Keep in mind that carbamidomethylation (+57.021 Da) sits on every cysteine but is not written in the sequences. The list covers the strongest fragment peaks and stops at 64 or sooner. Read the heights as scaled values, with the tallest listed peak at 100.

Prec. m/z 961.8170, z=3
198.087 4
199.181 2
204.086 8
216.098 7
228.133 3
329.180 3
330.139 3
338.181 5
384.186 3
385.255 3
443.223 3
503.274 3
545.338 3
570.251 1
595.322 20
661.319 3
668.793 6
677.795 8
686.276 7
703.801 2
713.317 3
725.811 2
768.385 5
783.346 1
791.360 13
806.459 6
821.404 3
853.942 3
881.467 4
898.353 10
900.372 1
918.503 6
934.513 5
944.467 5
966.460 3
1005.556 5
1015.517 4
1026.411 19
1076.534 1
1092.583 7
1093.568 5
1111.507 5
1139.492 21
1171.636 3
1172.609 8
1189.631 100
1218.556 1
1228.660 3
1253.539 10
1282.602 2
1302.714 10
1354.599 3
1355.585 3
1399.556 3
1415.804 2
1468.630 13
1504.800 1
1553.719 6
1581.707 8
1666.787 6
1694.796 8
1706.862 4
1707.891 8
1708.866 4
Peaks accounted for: 545.338 [y4], 806.459 [y6 +FN], 934.513 [y7 +Q], 1005.556 [y8 +A], 503.274 [y8++], 1092.583 [y9 +S], 1189.631 [y10 +P], 595.322 [y10++], 1302.714 [y11 +L], 1415.804 [y12 +L], 686.276 [b6], 898.353 [b8 +PD], 1026.411 [b9 +Q], 1139.492 [b10 +I], 570.251 [b10++], 1253.539 [b11 +N], 1354.599 [b12 +T], 677.795 [b12++], 1468.630 [b13 +N], 1581.707 [b14 +L], 791.360 [b14++], 1694.796 [b15 +L], 1171.636 [y10-H2O], 1172.609 [y10-NH3], 668.793 [b12-H2O++], 725.811 [b13-H2O++], 966.460 [b18-H2O++], 1111.507 [a10], 1553.719 [a14], 198.087 [internal-NT-H2O], 216.098 [internal-NT], 228.133 [internal-IN], 329.180 [internal-INT], 330.139 [internal-NTN], 384.186 [internal-PSAQ], 443.223 [internal-INTN]
First choice: (ac)-AADDDRPDQINTNLLPSAQFNKLER (99%)
Modifications: acetylation on the N-terminus
Elemental formula: C122H195N37O44
Calculated mass: 2882.4159 Da
Error: +4.6 ppm
Taxon: Dreissena polymorpha
Stretches of unproven order: A1-R6, P7-D8, F20-N21, K22-R25

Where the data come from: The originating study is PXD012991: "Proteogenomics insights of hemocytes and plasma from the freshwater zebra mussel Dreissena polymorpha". Sample from Dreissena polymorpha. The protein sample was treated with trypsin for digestion. The instrument in this experiment was Q Exactive.